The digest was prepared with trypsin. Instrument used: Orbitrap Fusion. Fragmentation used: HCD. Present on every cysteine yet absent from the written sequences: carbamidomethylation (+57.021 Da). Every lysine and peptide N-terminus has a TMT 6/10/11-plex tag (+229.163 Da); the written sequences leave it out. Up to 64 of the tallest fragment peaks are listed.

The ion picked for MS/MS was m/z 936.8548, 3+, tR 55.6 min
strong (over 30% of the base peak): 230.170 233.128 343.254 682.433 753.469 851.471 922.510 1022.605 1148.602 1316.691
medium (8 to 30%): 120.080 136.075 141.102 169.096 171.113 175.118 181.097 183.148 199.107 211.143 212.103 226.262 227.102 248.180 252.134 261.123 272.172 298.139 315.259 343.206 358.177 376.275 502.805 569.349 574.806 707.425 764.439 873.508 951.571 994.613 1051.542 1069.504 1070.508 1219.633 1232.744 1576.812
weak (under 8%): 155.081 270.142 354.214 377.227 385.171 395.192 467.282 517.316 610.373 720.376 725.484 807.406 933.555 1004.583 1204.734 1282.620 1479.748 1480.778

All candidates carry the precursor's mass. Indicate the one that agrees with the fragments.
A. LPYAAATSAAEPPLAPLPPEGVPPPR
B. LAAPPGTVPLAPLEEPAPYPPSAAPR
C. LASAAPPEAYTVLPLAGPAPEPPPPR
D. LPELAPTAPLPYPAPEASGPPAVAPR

Option D: LPELAPTAPLPYPAPEASGPPAVAPR. b and y ions that find a matching peak: 3 for A, 4 for B, 3 for C and 23 for D.

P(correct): 0.99
Labelled peaks: {"immonium Y": 136.08, "int AP-CO": 141.10, "int GP": 155.08, "int AP": 169.10, "int AV": 171.11, "y1": 175.12, "int PT-H2O": 181.10, "int PL-CO": 183.15, "int PT": 199.11, "int PL": 211.14, "int PE": 227.10, "intact tag": 230.17, "int PY-CO": 233.13, "int GPP": 252.13, "int PY": 261.12, "int APT": 270.14, "y2": 272.17, "int APE": 298.14, "a1": 315.26, "y3": 343.21, "b1": 343.25, "y7^2": 354.21, "int PYP": 358.18, "int PEAS": 385.17, "int PAPE": 395.19, "b3": 569.35, "y12^2": 574.81, "y6": 610.37, "b4": 682.43, "y7": 707.43, "b5": 753.47, "y8": 764.44, "y9": 851.47, "y10": 922.51, "b7-H2O": 933.56, "b7": 951.57, "a8": 994.61, "b8": 1022.61, "y11": 1051.54, "y12": 1148.60, "y13": 1219.63, "b10": 1232.74, "y14": 1316.69, "y15": 1479.75, "y16": 1576.81}